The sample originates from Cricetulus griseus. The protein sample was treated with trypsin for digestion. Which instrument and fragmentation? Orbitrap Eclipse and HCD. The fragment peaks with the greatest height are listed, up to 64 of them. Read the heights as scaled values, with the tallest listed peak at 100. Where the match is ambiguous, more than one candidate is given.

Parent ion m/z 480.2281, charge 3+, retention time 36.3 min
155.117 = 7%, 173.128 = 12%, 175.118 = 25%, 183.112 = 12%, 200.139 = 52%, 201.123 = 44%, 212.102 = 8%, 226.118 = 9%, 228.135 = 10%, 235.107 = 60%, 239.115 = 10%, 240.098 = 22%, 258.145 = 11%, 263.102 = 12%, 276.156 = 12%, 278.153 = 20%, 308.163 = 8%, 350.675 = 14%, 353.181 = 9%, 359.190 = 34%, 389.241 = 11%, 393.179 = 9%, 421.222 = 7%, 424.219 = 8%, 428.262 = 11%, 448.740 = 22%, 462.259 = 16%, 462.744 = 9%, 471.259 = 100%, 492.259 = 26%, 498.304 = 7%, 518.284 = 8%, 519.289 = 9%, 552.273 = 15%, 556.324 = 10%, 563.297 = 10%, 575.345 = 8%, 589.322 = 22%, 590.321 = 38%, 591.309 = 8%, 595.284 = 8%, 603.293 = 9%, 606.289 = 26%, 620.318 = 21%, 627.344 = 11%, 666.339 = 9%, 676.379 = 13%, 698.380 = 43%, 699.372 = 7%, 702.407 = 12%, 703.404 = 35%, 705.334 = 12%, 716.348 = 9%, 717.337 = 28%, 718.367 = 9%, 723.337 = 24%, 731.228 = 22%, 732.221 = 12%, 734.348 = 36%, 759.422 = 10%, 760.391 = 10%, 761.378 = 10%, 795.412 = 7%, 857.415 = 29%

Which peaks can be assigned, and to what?
175.118: y1 +R, 462.259: y3 +MR, 591.309: y4 +E, 705.334: y5 +N, 353.181: y5 2+, 201.123: b2 +SL, 258.145: b3 +G, 359.190: b4 +T, 734.348: b7 +DLM(+15.99), 183.112: b2-H2O, 173.128: a2

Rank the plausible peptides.
SLGTDLM(+15.99)NEMRR (near certain)

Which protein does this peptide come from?
Integrin beta (Itgb1, G3HZ55), residues 164 to 175.